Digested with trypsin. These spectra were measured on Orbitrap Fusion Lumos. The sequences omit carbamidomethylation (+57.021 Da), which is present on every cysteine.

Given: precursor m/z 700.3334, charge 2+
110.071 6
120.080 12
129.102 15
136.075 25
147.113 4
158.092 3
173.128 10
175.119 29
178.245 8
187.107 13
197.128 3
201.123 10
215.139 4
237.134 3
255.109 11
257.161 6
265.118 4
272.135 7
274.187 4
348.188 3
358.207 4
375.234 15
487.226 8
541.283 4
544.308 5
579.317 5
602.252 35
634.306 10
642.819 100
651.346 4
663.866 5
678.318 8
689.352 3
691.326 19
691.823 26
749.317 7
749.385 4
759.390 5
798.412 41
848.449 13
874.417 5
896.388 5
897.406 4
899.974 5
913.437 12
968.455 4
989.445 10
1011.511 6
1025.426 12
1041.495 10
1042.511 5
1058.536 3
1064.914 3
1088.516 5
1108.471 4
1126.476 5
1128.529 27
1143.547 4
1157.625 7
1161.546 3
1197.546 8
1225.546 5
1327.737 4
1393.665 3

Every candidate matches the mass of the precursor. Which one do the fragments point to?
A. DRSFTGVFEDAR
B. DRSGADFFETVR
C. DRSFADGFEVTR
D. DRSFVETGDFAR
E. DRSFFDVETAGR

Select B (DRSGADFFETVR).

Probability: 0.99
Annotation: imm F at 120.080; y1-NH3 at 158.092; internal-TV-CO at 173.128; y1 at 175.119; internal-TV at 201.123; b2-NH3 at 255.109; y2-NH3 at 257.161; b2 at 272.135; y2 at 274.187; y3-NH3 at 358.207; y3 at 375.234; b5 at 487.226; b6 at 602.252; y11-NH3²⁺ at 634.306; y11²⁺ at 642.819; y5 at 651.346; p-H2O²⁺ at 691.326; p-NH3²⁺ at 691.823; b7 at 749.317; y6 at 798.412; b8 at 896.388; y7 at 913.437; b9 at 1025.426; y9 at 1041.495; b10-H2O at 1108.471; b10 at 1126.476; y10 at 1128.529; a11 at 1197.546; b11 at 1225.546